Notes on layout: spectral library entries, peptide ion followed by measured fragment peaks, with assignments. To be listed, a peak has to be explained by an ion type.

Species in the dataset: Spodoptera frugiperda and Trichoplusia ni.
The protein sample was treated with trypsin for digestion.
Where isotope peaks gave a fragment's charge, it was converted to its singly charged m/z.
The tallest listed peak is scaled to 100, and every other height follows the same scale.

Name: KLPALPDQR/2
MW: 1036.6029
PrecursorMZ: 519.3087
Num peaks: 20
141.10 15 internal-PA-CO
169.10 44 internal-PA
175.12 10 y1
224.18 7 b2-H2O
225.16 2 b2-NH3
242.19 7 b2
282.18 19 internal-LPA
285.17 2 y2-H2O
286.15 5 y2-NH3
303.18 77 y2
326.17 2 internal-LPD
341.14 2 internal-PDQ
494.26 5 internal-PALPD
498.23 7 y4-NH3
515.26 40 y4
628.34 20 y5
699.38 18 y6
779.41 3 y7-NH3
796.43 100 y7
909.51 6 y8
Assignment confidence: 99%

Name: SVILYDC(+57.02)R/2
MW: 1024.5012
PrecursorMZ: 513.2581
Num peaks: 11
136.08 16 Imm-Y
159.11 94 a2
175.12 22 y1
187.11 48 b2
300.19 13 b3
318.12 10 y2-NH3
335.15 100 y2
450.18 9 y3
613.24 38 y4
726.32 41 y5
839.41 31 y6
Assignment confidence: 99%